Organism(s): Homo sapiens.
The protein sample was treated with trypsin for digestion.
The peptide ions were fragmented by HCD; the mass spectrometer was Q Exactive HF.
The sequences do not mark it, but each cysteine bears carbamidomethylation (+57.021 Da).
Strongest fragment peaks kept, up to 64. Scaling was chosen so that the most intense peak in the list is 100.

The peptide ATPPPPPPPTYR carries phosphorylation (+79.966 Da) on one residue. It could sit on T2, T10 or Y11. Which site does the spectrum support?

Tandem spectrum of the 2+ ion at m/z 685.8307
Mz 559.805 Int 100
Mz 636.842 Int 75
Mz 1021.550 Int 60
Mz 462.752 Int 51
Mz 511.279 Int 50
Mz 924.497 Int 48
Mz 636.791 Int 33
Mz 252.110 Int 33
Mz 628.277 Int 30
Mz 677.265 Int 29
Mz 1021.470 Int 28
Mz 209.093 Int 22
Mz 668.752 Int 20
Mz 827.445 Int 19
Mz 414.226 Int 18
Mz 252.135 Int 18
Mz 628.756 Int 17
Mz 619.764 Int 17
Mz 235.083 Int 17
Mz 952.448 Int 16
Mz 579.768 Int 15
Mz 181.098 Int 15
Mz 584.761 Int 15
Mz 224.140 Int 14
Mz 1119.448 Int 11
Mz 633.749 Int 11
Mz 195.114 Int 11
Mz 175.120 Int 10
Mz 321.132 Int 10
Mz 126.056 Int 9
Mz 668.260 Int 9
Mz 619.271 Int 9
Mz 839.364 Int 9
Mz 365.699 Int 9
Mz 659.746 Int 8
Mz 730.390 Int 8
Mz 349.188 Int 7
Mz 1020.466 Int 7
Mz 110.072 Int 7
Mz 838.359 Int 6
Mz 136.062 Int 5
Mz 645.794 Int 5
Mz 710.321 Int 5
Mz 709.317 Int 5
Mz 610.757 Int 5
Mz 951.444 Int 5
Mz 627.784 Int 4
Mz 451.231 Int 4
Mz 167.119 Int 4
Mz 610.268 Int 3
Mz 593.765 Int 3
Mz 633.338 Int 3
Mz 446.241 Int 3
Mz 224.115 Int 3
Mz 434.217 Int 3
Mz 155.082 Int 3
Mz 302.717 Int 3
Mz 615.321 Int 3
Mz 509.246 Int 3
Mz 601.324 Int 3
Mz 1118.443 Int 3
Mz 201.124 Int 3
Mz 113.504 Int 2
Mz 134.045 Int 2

AT(ph)PPPPPPPTYR, with T2 as the site. The fragment evidence, y(8)(2+) at 462.752, y(10)(2+) at 559.805 and y(9) at 1021.550, agrees with T2 but not with T10. y(8)(2+) at 462.752, y(10)(2+) at 559.805 and y(9) at 1021.550 can be explained by T2 but not by Y11.

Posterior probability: 99%
Matched peaks:
- b(2)-98, 155.082
- internal PP-28, 167.119
- y(1), 175.120
- internal PP, 195.114
- b(3)-98, 252.135
- b(4)-98, 349.188
- y(6)(2+), 365.699
- y(7)(2+), 414.226
- b(5)-98, 446.241
- y(8)(2+), 462.752
- y(9)(2+), 511.279
- y(10)(2+), 559.805
- y(11)-98(2+), 601.324
- y(5)-18, 615.321
- y(5), 633.338
- prec-98(2+), 636.842
- y(6), 730.390
- y(7), 827.445
- y(8), 924.497
- y(9), 1021.550